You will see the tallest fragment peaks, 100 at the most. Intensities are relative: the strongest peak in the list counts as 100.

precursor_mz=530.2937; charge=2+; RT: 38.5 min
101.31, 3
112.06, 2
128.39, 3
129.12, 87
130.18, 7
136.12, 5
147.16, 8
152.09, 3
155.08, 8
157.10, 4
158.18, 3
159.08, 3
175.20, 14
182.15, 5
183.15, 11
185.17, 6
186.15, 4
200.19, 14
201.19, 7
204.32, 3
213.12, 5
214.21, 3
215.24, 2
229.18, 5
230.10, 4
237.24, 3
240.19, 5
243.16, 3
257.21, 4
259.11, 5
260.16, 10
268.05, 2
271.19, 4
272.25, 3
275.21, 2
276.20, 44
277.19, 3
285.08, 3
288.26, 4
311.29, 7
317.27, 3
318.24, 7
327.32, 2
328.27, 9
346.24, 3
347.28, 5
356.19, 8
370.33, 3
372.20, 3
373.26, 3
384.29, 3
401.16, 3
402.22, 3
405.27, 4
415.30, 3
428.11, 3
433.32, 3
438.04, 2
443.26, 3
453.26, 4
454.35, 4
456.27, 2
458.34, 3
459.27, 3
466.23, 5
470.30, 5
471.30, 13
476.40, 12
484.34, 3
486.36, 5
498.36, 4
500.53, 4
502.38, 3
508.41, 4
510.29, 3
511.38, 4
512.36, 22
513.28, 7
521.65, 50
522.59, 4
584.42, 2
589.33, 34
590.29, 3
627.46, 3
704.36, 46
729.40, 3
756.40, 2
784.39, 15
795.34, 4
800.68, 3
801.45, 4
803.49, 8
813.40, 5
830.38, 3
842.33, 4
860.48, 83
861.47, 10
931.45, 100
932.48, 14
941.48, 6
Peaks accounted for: [(157.10, "y1-18"), (175.20, "y1"), (182.15, "b2-18"), (183.15, "b2-17"), (200.19, "b2"), (229.18, "a3"), (240.19, "b3-17"), (257.21, "b3"), (276.20, "y2"), (328.27, "a4"), (356.19, "b4"), (405.27, "y3"), (453.26, "b5-18"), (454.35, "b5-17"), (459.27, "y4-17"), (471.30, "b5"), (476.40, "y4"), (521.65, "p-18^2"), (584.42, "b6"), (589.33, "y5"), (590.29, "y5 iso1"), (704.36, "y6"), (784.39, "b8"), (803.49, "y7"), (860.48, "y8"), (861.47, "y8 iso1"), (931.45, "y9"), (932.48, "y9 iso1")]
Suggested sequence: KAGVDLAETR (firm, 99%)
Calculated mass: 1058.5720 Da; Error: +0.8 ppm; Bond coverage: 9 of 9; Protein: Putative DNA-directed RNA polymerase beta' subunit (SPN3US_0035, G5DEC8); Position in protein: 91-100; Organism: Salmonella phage

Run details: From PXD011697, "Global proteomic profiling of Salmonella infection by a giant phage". The sample is from Salmonella phage SPN3US. Recorded for this sample: material: cells; medium: M9CA medium with glucose. The digesting enzyme was trypsin. Tandem mass spectra were obtained on Orbitrap Fusion Lumos. The fragment scans are low resolution (about ±0.5 m/z).